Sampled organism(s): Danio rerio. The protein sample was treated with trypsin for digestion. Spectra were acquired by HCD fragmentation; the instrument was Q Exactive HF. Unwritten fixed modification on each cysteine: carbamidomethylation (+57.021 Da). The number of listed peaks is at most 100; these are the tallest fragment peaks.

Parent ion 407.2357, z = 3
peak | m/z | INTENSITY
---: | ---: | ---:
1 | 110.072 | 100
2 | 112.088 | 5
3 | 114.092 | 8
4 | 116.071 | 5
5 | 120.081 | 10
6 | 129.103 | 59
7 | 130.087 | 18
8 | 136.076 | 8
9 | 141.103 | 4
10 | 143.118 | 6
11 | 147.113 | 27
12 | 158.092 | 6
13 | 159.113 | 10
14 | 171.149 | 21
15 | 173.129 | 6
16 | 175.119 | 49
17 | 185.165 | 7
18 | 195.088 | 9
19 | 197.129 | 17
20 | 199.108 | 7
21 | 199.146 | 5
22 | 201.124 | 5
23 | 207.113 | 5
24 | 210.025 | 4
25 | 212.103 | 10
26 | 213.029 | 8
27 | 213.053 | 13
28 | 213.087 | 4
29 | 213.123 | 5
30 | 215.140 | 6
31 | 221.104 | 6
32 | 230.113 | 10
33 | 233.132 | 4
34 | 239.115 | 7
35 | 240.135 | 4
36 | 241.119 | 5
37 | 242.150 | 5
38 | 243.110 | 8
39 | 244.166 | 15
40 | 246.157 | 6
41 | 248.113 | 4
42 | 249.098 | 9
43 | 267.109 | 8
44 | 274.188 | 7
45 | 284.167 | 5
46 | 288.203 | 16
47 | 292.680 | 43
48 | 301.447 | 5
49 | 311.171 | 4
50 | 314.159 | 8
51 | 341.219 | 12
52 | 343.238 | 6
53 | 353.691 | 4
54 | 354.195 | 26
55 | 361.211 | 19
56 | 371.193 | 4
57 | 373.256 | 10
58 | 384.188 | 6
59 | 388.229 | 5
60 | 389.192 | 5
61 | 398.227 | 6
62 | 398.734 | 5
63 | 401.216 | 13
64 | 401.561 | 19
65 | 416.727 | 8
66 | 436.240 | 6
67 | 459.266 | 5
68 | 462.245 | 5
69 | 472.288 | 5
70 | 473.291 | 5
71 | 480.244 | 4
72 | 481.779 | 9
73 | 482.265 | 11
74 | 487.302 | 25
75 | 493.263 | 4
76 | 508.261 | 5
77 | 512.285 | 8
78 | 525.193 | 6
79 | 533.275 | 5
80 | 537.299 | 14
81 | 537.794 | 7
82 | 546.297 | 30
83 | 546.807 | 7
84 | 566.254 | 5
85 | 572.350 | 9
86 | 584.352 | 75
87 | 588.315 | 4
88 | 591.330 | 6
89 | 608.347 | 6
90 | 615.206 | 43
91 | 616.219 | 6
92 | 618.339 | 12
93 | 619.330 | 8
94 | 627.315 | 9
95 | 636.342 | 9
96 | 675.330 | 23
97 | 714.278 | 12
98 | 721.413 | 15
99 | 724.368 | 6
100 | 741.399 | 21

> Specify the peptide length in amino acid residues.
Length: 10 residues.

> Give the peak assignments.
175.119 y1; 274.188 y2; 373.256 y3; 487.302 y4; 584.352 y5; 292.680 y5^2; 721.413 y6; 361.211 y6^2; 481.779 y8^2; 546.297 y9^2; 636.342 b5; 158.092 y1-NH3; 284.167 y5-NH3^2; 416.727 y7-NH3^2; 537.299 y9-H2O^2; 537.794 y9-NH3^2; 240.135 b2-H2O; 241.119 b2-NH3; 482.265 b4-NH3; 618.339 b5-H2O; 343.238 a3; 401.561 precursor-NH3^3; 171.149 internal-VV-CO; 199.146 internal-VV; 212.103 internal-PN; 242.150 internal-LQ; 311.171 internal-PNV; 371.193 internal-ELQ; 110.072 imm. H; 112.088 imm. R-NH3

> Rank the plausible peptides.
1) KELQHPNVVR 0.99

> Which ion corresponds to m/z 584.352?
m/z 584.352, ion y5, the last 5 residues (PNVVR), charge 1+.

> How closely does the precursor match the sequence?
Theory gives m/z 407.2350; the error is then +1.6 ppm.

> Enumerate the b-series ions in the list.
b5.

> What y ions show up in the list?
y1, y2, y3, y4, y5, y6, y8 and y9.